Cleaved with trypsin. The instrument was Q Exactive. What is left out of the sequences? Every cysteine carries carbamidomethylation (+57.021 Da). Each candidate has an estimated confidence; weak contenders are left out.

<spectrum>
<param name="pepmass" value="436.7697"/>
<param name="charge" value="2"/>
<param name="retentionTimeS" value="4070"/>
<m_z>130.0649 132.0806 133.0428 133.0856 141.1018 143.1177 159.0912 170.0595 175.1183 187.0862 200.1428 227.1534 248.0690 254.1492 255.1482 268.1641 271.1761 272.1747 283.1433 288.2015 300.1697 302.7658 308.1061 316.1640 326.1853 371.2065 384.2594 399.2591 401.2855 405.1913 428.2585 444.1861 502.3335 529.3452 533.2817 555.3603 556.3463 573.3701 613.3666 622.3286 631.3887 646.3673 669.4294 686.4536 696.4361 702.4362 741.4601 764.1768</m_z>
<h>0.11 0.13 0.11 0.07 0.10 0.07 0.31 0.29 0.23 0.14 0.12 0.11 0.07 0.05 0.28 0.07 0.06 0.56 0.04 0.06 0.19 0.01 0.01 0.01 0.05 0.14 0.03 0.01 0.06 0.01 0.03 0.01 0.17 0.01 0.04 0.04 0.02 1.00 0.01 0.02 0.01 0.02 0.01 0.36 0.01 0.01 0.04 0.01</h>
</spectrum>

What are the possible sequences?
WIATLLR
Probability: 0.99

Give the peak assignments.
y5 = 573.3701, a2 = 272.1747, y6 = 686.4536, Imm-W = 159.0912, y1 = 175.1183, b2 = 300.1697, y4 = 502.3335, b3 = 371.2065, y2-NH3 = 271.1761, y3 = 401.2855, y2 = 288.2015, y5-H2O = 555.3603, y3-NH3 = 384.2594, precursor-NH3^2+ = 428.2585, y5-NH3 = 556.3463, y6-NH3 = 669.4294, int. IATL = 399.2591

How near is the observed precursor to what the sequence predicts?
Computed m/z 436.7713, giving -3.6 ppm error.

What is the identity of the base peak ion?
Ion: y5. m/z: 573.3701. Corresponds to the last 5 residues (ATLLR), charge 1+.